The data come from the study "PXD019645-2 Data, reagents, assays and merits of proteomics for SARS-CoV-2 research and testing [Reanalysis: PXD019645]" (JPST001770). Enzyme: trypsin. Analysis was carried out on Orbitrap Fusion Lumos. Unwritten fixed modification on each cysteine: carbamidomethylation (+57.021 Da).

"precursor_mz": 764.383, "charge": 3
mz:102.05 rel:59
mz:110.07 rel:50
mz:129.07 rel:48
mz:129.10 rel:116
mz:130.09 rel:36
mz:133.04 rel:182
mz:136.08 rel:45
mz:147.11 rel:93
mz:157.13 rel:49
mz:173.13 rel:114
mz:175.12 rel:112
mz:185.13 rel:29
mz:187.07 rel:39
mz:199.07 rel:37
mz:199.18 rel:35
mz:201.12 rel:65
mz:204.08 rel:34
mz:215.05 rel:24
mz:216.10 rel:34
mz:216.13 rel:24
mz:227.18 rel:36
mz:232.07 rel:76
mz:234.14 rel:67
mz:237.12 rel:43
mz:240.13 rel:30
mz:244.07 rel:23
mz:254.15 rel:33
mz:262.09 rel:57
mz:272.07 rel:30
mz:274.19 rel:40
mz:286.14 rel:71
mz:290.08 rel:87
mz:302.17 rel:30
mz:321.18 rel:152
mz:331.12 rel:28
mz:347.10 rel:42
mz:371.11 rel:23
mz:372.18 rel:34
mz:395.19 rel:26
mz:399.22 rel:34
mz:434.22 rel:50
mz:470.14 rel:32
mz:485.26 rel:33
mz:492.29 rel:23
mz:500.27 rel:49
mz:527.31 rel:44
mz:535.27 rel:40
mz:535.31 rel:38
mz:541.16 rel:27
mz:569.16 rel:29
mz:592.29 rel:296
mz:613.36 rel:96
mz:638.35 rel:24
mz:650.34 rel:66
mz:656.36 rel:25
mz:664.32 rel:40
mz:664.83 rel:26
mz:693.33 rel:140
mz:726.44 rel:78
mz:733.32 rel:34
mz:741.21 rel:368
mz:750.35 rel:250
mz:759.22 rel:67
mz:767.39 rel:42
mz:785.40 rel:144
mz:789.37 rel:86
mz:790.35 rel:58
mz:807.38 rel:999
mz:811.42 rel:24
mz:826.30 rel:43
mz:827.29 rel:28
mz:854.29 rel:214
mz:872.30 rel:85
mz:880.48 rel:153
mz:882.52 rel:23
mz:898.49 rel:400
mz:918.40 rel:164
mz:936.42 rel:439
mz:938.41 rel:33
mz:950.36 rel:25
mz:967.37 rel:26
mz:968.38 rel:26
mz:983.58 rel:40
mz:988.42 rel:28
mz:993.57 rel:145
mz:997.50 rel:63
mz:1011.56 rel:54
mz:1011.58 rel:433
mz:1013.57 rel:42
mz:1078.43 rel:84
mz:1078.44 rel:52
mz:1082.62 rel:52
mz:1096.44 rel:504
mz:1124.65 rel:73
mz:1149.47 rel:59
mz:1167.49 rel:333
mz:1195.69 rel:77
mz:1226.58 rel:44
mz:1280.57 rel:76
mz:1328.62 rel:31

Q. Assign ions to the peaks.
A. 175.12 (y1 +R), 274.19 (y2 +V), 434.22 (y3 +C), 535.27 (y4 +T), 592.29 (y5 +G), 693.33 (y6 +T), 750.35 (y7 +G), 807.38 (y8 +G), 936.42 (y9 +E), 1096.44 (y10 +C), 1167.49 (y11 +A), 1280.57 (y12 +L), 187.07 (b2 +EG), 286.14 (b3 +V), 399.22 (b4 +L), 527.31 (b5 +K), 656.36 (b6 +E), 785.40 (b7 +E), 898.49 (b8 +I), 1011.58 (b9 +L), 1124.65 (b10 +L), 1195.69 (b11 +A), 733.32 (y7-NH3), 789.37 (y8-H2O), 790.35 (y8-NH3), 395.19 (y8-H2O++), 918.40 (y9-H2O), 1078.44 (y10-H2O), 1149.47 (y11-H2O), 638.35 (b6-H2O), 767.39 (b7-H2O), 880.48 (b8-H2O), 993.57 (b9-H2O), 102.05 (a1), 983.58 (a9), 157.13 (internal LA-CO), 185.13 (internal LA), 199.18 (internal IL-CO), 204.08 (internal AC-CO), 216.10 (internal GGT), 227.18 (internal IL), 232.07 (internal AC), 244.07 (internal TC-H2O), 262.09 (internal TC), 272.07 (internal CE-H2O), 290.08 (internal CE), 347.10 (internal CEG), 372.18 (internal EEI), 485.26 (internal EEIL), 500.27 (internal LKEE), 133.04 (Imm-C(cam))

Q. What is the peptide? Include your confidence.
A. EGVLKEEILLACEGGTGTCVR (confident)